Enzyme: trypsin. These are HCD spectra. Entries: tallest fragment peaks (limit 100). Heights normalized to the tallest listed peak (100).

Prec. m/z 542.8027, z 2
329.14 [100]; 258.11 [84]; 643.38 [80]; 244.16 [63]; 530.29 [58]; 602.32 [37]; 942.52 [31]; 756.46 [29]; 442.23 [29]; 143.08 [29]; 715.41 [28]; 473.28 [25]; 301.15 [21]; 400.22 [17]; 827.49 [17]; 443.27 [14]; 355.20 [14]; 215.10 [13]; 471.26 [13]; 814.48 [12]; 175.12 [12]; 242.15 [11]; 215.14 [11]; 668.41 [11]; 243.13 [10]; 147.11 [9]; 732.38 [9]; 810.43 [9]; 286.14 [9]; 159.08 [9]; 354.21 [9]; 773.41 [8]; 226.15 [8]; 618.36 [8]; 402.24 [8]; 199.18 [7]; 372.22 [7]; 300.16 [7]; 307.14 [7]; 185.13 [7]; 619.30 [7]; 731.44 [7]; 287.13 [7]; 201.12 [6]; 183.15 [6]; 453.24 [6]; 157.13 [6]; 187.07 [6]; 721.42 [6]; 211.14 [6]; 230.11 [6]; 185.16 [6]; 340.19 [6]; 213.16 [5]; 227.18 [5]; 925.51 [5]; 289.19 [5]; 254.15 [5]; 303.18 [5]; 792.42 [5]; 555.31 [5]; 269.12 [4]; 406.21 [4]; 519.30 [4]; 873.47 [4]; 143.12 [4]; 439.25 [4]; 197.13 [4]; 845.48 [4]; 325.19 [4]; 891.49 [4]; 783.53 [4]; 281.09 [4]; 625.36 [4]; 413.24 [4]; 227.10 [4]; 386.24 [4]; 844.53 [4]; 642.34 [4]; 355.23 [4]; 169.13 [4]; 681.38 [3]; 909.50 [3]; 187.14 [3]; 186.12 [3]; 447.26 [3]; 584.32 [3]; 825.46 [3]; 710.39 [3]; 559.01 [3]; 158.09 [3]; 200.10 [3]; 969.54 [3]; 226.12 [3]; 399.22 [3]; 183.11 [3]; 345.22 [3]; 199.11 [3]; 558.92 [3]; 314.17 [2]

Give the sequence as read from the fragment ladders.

From precursor m/z 542.8027 and charge 2+, the neutral mass comes to 1083.591 Da.

The y-ion series, read from the C-terminus, with a start of 19.018 (water plus a proton):
y1 147.11: +128.09 = K
y2 244.16: +97.05 = P
y3 372.22: +128.06 = Q
y5 530.29: +158.07 = a gap that fits A + S, or G + T (order open)
y6 643.38: +113.09 = L/I
y7 756.46: +113.08 = L/I
y8 827.49: +71.03 = A
y9 942.52: +115.03 = D
Subtract the last y ion from the whole peptide (MH+): 142.08 = maybe A + A

b series (read from the N-terminus; start 1.007, a proton):
b(n) 143.08: +142.07 = maybe A + A
b(n) 258.11: +115.03 = D
b(n) 329.14: +71.03 = A
b(n) 442.23: +113.09 = L/I
b(n) 555.31: +113.08 = L/I
b(n) 642.34: +87.03 = S

Joining the ladders at b 642.34 and y 372.22: 71.05 = A

What the steps support is (142.07 Da)DALLSAQPK; they leave the rest open. Any L could be I.

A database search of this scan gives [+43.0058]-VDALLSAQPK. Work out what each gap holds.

142.07 Da is [+43.0058]-V, whose residues add up to 142.074.
The whole peptide comes to 1083.592 Da, against 1083.591 measured.

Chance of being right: 0.99
Peak labels: b1 (143.08), y1 (147.11), AL-CO internal (157.13), SA internal (159.08), LS-H2O internal (183.11), AL internal (185.13), DA internal (187.07), LL-CO internal (199.18), AQ internal (200.10), LS internal (201.12), QP internal (226.12), y2-H2O (226.15), LL internal (227.18), a2 (230.11), y2 (244.16), b2 (258.11), SAQ-H2O internal (269.12), SAQ internal (287.13), DAL internal (300.16), a3 (301.15), b3 (329.14), y3-H2O (354.21), y3-NH3 (355.20), y3 (372.22), DALL internal (413.24), b4 (442.23), y5 (530.29), b5 (555.31), y6-H2O (625.36), b6 (642.34), y6 (643.38), y7 (756.46), y8 (827.49), y9 (942.52)